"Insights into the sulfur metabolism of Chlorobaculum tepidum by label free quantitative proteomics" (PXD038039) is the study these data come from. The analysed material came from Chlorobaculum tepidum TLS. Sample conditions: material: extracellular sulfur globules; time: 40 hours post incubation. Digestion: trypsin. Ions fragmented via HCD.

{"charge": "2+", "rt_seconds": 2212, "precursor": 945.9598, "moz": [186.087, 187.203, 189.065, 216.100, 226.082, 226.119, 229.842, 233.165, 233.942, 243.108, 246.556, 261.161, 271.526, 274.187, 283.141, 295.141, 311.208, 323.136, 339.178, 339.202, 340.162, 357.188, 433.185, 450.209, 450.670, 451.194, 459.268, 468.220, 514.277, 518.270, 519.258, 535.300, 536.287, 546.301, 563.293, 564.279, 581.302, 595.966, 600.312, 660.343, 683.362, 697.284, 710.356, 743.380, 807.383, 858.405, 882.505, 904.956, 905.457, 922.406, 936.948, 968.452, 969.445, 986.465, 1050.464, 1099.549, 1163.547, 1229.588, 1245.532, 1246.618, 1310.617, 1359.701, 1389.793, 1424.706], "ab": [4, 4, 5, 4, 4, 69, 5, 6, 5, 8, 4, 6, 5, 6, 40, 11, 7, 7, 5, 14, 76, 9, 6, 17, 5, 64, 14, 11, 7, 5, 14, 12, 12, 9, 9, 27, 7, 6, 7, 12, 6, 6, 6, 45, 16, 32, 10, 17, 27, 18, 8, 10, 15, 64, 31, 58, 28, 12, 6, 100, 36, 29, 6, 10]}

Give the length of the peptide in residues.
Residues: 17.

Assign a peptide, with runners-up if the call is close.
QGGPQIFIQDM[Oxidation]NSGQVR (confidence 0.99)

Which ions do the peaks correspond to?
- b2, 186.087
- b3-NH3, 226.082
- b3, 243.108
- y2, 274.187
- internal-GPQ, 283.141
- b4-NH3, 323.136
- internal-PQI, 339.202
- b4, 340.162
- b5-H2O, 450.209
- b5-NH3, 451.194
- y4, 459.268
- b5, 468.220
- y5, 546.301
- b6-H2O, 563.293
- b6-NH3, 564.279
- b6, 581.302
- y6, 660.343
- b7-H2O, 710.356
- y7-CH4SO, 743.380
- y7, 807.383
- y8-CH4SO, 858.405
- y8, 922.406
- parent-H2O^2, 936.948
- y9-CH4SO, 986.465
- y9, 1050.464
- y10-CH4SO, 1099.549
- y10, 1163.547
- y11-CH4SO, 1246.618
- y11, 1310.617
- y12-CH4SO, 1359.701

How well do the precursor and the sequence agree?
The m/z should be 945.9600 in theory, so the error is -0.2 ppm.

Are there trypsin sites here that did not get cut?
None.